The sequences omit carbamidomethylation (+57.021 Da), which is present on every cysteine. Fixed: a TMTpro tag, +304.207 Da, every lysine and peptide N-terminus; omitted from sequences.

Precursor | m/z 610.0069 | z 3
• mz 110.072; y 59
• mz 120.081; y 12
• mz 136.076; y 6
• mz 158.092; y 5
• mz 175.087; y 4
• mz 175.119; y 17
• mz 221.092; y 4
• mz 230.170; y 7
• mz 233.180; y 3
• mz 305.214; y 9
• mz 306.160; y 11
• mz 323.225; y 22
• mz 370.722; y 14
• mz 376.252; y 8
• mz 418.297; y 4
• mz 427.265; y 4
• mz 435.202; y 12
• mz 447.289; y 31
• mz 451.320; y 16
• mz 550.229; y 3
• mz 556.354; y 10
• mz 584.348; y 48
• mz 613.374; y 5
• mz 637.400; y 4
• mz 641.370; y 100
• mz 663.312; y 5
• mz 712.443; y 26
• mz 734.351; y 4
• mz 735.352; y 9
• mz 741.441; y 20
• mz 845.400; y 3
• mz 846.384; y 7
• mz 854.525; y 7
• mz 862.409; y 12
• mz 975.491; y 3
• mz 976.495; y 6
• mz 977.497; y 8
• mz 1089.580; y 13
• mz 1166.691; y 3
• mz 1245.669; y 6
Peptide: AAHGVLLQALDEMR
Probability: 99%
Modified residues: only the fixed ones | Formula: C73[13C]7H135N21[15N]2O23S | Monoisotopic mass: 1826.9997 Da | Precursor error: -0.5 ppm | Explained intensity: 65% | Backbone bonds with an ion: 13 of 13 | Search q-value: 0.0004 | Protein's organism: Homo sapiens | Observed mass: 1826.999 Da
Annotation:
641.370,b4
110.072,imm H
584.348,b3
447.289,b2
175.119,y1
370.722,b5^2
435.202,y3
862.409,y7
306.160,y2
556.354,a3
305.214,intact tag
376.252,b1
663.312,y5
158.092,y1-NH3
613.374,a4
427.265,b6^2
734.351,y6
975.491,y8
550.229,y4

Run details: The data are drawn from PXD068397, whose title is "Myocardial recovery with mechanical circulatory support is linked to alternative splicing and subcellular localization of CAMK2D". The analysed material came from Homo sapiens. enzyme=trypsin. The mass spectrometer was Q Exactive HF-X. Processing: isotope clusters collapsed and converted to charge 1; other peaks left as measured.